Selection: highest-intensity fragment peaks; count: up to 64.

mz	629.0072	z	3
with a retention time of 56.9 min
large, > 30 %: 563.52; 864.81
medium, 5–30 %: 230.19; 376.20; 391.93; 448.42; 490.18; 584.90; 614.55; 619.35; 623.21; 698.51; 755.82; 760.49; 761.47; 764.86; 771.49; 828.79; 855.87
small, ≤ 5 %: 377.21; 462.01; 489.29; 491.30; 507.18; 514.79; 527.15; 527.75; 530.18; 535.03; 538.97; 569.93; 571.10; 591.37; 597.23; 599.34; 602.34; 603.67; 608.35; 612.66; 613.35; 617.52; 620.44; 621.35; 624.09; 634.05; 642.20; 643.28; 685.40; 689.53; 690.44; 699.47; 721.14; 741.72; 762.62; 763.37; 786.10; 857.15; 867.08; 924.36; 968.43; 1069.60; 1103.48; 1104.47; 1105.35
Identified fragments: y1 +K(tmt) (376.20), y2 +L (489.29), y3 +L (602.34), y5 +AS (760.49), y11 2+ (698.51), y12 2+ +E (763.37), b2 +(tmt)-ME (490.18), b3 +E (619.35), b8 2+ (563.52), b10 2+ +AS (642.20), b12 2+ +LL (755.82), p-H2O 3+ (623.21), y1 M+1 (377.21), b2 M+1 (491.30), b3 M+1 (620.44), y5 M+1 (761.47)
Sequences that fit:
* (tmt)-MEEQGLADASLLK(tmt), carrying a sodium ion in place of a proton (+21.982 Da) at an undetermined site, probability 90%
From protein: Ataxin-10 (ATXN10, Q9UBB4) | Measured neutral mass: 1884.000 Da

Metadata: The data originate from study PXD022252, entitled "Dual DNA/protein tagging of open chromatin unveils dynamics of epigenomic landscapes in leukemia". Sample organism: Homo sapiens. Experimental condition: material: nuclear lysate; extract: streptavidin enrichment of biotin-tagged chromatin proteins. The digestion used trypsin. Fragmentation by CID; spectra measured on LTQ Orbitrap. Fragments were measured at unit resolution, so match them within 0.5 m/z.